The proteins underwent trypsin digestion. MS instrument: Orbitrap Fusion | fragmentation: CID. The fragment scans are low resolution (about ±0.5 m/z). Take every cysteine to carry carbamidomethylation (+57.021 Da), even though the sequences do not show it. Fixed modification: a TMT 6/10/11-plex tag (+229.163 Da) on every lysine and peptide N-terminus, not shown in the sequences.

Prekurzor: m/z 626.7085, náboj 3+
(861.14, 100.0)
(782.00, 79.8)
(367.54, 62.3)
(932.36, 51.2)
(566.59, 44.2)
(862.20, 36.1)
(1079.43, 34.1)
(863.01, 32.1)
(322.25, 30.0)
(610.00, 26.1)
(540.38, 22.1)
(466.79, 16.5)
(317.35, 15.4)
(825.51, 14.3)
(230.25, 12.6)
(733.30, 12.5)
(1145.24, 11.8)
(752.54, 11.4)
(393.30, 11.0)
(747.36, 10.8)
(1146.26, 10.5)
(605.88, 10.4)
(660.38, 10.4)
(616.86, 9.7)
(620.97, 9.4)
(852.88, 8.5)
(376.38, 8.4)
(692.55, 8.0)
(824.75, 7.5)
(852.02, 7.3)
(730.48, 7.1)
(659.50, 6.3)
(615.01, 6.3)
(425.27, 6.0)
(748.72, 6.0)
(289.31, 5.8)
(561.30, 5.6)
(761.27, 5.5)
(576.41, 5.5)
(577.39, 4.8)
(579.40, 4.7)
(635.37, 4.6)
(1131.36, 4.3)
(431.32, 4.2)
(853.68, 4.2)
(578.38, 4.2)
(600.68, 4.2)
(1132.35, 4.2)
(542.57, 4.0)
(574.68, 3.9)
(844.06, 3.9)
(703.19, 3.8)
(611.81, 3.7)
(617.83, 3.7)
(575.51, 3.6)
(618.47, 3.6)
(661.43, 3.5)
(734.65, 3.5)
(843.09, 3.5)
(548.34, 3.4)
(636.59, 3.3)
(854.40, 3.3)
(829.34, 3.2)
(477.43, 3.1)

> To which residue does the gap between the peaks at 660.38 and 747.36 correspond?
Subtraction gives 86.98, which matches the residue mass of serine (S) (87.03).

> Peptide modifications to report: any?
None to report.

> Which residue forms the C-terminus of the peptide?
K (lysine).

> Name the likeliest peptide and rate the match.
SPFVSPWDKK - near certain, 99%

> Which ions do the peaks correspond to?
b1 at 317.35, y2^2 at 367.54, y1 at 376.38, b3 at 561.30, y5^2 at 566.59, y6^2 at 610.00, parent-H2O^3 at 620.97, y7^2 at 659.50, b4 at 660.38, b4 13C at 661.43, y2 or y8^2 at 733.30, b5 at 747.36

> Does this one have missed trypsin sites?
The peptide has 1, after K9.

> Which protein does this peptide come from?
Putative ATP-dependent RNA helicase DHX57 (DHX57, Q6P158), residues 1095 to 1104.

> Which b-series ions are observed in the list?
b1, b3, b4 and b5.